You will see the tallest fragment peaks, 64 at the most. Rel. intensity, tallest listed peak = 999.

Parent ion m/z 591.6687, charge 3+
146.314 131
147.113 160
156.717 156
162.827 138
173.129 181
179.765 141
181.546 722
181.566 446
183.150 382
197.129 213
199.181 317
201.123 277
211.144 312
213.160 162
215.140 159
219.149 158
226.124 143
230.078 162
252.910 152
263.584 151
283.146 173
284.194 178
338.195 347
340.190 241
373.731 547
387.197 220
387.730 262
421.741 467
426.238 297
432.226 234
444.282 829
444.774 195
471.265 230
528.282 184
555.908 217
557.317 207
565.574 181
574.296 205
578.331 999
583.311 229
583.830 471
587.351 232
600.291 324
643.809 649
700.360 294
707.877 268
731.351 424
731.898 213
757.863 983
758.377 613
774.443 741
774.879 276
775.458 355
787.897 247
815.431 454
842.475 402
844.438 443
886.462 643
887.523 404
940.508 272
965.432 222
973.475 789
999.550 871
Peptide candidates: {"VPIGPNPVLADQQPLSK": 0.90}
Formula: C80H133N21O24
Monoisotopic mass: 1771.9832 Da
Precursor mass error: +0.6 ppm
Backbone bonds with an ion: 7 of 16
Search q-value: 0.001
Organism: Mus musculus
Neutral mass: 1771.984 Da
Order not fixed by the main ion series: V1-P2, I3-N6, P7-V8, D11-Q13, P14-S16
Identified fragments: 147.113 is y1, 444.282 is y4, 815.431 is y7, 886.462 is y8, 999.550 is y9, 197.129 is b2, 578.331 is b6, 426.238 is int(QPLS)

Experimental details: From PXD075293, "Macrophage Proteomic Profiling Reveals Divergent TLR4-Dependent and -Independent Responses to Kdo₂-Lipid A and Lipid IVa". This sample is of Mus musculus origin. The proteins had been digested by trypsin. Setup: LTQ Orbitrap Elite, HCD.